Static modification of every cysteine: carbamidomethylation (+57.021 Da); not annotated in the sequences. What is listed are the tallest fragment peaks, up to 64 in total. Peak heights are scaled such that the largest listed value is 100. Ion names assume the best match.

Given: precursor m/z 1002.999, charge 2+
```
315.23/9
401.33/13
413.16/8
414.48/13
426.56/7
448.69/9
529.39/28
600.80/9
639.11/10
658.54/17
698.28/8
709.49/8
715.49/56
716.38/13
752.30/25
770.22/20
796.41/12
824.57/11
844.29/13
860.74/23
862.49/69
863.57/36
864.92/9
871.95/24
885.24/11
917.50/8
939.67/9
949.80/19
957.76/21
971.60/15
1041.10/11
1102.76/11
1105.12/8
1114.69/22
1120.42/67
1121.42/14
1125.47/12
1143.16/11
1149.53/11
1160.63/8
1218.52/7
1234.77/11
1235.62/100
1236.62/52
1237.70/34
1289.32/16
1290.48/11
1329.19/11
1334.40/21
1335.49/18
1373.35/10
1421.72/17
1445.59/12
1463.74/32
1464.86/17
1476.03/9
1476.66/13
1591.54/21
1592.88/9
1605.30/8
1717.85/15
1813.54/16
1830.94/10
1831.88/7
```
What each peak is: 401.33: y3 +IIR; 529.39: y4 +Q; 658.54: y5 +E; 715.49: y6 +G; 862.49: y7 +F; 1120.42: y9 +EE; 1235.62: y10 +D; 1463.74: y12 +EV; 1591.54: y13 +Q; 796.41: y13^2; 315.23: b4; 414.48: b5 +V; 770.22: b8 +QEV; 885.24: b9 +D; 1476.66: b14; 1717.85: b16 +QI; 1830.94: b17 +I; 698.28: y6-17; 1218.52: y10-17; 752.30: b8-18; 1125.47: b11-18; 716.38: y6 M+1; 863.57: y7 M+1; 1121.42: y9 M+1; 1236.62: y10 M+1; 1464.86: y12 M+1; 1831.88: b17 M+1
Call: GLSGVQEVDEEFGEQIIR (very high, 99%)
Mods: none
Formula: C86H137N23O32
Share of listed intensity explained: 59%
Bonds covered: 12 of 17
Protein's organism: Saccharomyces cerevisiae
Measured neutral mass: 2003.983 Da
Stretches of unproven order: G1-G4, E7-V8

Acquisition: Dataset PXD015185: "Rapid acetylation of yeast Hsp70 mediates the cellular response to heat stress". Sample origin: Saccharomyces cerevisiae. Cleavage enzyme: trypsin. The fragment scans are low resolution (about ±0.5 m/z).